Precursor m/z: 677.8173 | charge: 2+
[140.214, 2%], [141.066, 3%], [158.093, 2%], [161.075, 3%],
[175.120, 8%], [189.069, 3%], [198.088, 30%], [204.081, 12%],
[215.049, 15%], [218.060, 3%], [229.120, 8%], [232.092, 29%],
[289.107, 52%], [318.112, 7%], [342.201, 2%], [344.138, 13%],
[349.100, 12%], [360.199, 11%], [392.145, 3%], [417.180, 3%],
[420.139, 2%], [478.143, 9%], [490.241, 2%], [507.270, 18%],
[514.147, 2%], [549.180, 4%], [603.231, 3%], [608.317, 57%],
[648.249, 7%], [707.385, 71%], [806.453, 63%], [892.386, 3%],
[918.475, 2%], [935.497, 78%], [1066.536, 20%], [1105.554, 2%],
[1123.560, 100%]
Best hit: AC[Carbamidomethyl]GMEVVTFAGGR
ID confidence: near certain, 99%
Elemental formula: C56H91N17O18S2
Backbone bonds with an ion: 9 of 12
Species: Brucella abortus
Precursor neutral mass: 1353.620 Da
Order taken from the database: A1-C2, A10-G12
Matched peaks:
[140.214, 2%] ?, [141.066, 3%] ?, [158.093, 2%] y1-NH3, [161.075, 3%] internal GM-CO,
[175.120, 8%] y1, [189.069, 3%] internal GM, [198.088, 30%] ?, [204.081, 12%] a2,
[215.049, 15%] ?, [218.060, 3%] internal C[Carbamidomethyl]G, [229.120, 8%] internal EV, [232.092, 29%] ?,
[289.107, 52%] ?, [318.112, 7%] internal GME, [342.201, 2%] ?, [344.138, 13%] ?,
[349.100, 12%] internal C[Carbamidomethyl]GM, [360.199, 11%] y4, [392.145, 3%] a4, [417.180, 3%] internal GMEV,
[420.139, 2%] b4, [478.143, 9%] internal C[Carbamidomethyl]GME, [490.241, 2%] y5-NH3, [507.270, 18%] y5,
[514.147, 2%] ?, [549.180, 4%] b5, [603.231, 3%] ?, [608.317, 57%] y6,
[648.249, 7%] b6, [707.385, 71%] y7, [806.453, 63%] y8, [892.386, 3%] ?,
[918.475, 2%] y9-NH3, [935.497, 78%] y9, [1066.536, 20%] y10, [1105.554, 2%] y11-H2O,
[1123.560, 100%] y11

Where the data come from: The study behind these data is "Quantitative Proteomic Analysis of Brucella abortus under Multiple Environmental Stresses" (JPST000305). The biological material was derived from Brucella abortus. Sample conditions: strain: 104-M; material: cells. Peptides were produced with trypsin as the protease. For these measurements the instrument was Q Exactive.